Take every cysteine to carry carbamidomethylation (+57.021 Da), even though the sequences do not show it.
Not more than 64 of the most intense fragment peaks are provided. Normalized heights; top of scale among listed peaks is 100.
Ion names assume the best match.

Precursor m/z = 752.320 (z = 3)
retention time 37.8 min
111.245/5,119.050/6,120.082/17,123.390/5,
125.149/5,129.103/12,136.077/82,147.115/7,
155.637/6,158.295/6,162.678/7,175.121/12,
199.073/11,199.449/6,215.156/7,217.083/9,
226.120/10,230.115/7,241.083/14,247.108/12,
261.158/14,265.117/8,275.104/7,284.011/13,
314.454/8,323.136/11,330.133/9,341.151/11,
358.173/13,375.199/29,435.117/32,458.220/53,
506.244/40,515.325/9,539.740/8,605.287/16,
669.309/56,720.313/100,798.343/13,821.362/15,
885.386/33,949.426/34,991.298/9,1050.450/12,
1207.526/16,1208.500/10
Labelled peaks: 120.082 -> imm(F); 129.103 -> y(1)-H2O; 136.077 -> imm(Y); 147.115 -> y(1); 199.073 -> internal-DT-H2O; 217.083 -> internal-DT; 230.115 -> internal-TQ; 261.158 -> y(2); 358.173 -> y(3)-NH3; 375.199 -> y(3); 458.220 -> b(3); 506.244 -> y(4); 539.740 -> b(8)++; 605.287 -> b(4); 669.309 -> y(5); 720.313 -> b(5); 798.343 -> y(6); 821.362 -> b(6); 885.386 -> y(7); 949.426 -> b(7); 1207.526 -> b(9)
Putative peptide: RWDFDTQEEYSEYMNNK
How sure: 99%
Other candidates: none
Modified residues: none
Molecular formula: C98H135N25O35S
Calculated monoisotopic mass: 2253.9273 Da
Explained intensity: 71%
Backbone bonds with an ion: 14 of 16
From protein: Protein Red (IK, Q13123)

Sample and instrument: This one is from Homo sapiens. The peptide ions were fragmented by HCD.